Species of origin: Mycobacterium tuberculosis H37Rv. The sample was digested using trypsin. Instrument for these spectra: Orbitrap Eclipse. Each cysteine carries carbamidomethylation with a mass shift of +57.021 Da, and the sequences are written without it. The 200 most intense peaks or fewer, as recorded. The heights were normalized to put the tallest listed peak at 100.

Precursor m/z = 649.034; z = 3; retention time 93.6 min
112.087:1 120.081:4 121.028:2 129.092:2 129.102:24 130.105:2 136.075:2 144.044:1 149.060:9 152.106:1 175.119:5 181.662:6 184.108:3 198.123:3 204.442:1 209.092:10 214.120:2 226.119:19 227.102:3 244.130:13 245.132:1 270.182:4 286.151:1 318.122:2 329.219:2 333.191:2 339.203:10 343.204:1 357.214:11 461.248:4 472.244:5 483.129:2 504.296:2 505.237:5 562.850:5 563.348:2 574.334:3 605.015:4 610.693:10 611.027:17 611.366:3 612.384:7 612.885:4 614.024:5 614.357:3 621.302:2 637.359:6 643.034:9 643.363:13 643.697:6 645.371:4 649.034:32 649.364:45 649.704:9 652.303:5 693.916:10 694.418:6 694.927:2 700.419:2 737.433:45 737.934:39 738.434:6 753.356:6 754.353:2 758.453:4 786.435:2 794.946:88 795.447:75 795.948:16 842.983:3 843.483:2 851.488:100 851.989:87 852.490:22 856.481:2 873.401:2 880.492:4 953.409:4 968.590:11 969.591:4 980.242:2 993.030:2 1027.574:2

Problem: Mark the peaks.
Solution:
imm R-NH3 112.087
imm Y 136.075
y(1) 175.119
b(2)-H2O 226.119
b(2)-NH3 227.102
b(2) 244.130
b(2) isotope 245.132
y(2)-NH3 286.151
a(3) 329.219
b(3)-H2O 339.203
b(3) 357.214
y(4) 461.248
b(4) 472.244
y(10)²⁺ 562.850
y(10)²⁺ isotope 563.348
y(5) 574.334
y(16)³⁺ 610.693
y(16)³⁺ isotope 611.027
y(16)³⁺ 2nd isotope 611.366
y(11)²⁺ 612.384
y(11)²⁺ isotope 612.885
parent-H2O³⁺ 643.034
parent-NH3³⁺ 643.363
parent-NH3³⁺ isotope 643.697
y(6) 645.371
parent³⁺ 649.034
parent³⁺ isotope 649.364
parent³⁺ 2nd isotope 649.704
y(12)²⁺ 693.916
y(12)²⁺ isotope 694.418
y(13)²⁺ 737.433
y(13)²⁺ isotope 737.934
y(13)²⁺ 2nd isotope 738.434
y(7) 758.453
y(14)²⁺ 794.946
y(14)²⁺ isotope 795.447
y(14)²⁺ 2nd isotope 795.948
y(15)-NH3²⁺ 842.983
y(15)-NH3²⁺ isotope 843.483
y(15)²⁺ 851.488
y(15)²⁺ isotope 851.989
y(15)²⁺ 2nd isotope 852.490
y(9) 968.590
y(9) isotope 969.591

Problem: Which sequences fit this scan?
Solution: DKLDSYVRPLLAISAQR
Estimated probability: 99%